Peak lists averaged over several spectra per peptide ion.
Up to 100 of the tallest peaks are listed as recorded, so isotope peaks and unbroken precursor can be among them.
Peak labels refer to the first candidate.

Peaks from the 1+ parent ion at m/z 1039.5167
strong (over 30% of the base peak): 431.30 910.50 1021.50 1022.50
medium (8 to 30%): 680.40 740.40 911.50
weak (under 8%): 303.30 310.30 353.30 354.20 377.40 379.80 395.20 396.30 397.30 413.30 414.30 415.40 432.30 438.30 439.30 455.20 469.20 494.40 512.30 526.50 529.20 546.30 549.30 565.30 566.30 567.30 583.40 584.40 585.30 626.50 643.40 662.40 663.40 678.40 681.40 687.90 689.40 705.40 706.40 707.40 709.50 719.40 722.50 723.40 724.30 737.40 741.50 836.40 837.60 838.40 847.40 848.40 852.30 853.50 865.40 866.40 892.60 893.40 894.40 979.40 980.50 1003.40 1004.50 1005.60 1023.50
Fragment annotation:
y3 +QQR 431.30
y6 +PPD 740.40
y7 +I 853.50
y8 +G 910.50
y3-H2O 413.30
p-H2O 1021.50
y3 isotope 432.30
y6 isotope 741.50
y8 isotope 911.50
Ranking: {"EGIPPDQQR": "confident, 99%"}
Mods: none
Explained intensity: 61%
Bonds covered: 4 of 8

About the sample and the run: The sample was taken from Homo sapiens. Precursor fragmentation: CID. Low-resolution MS/MS; allow 0.5 m/z on fragment masses.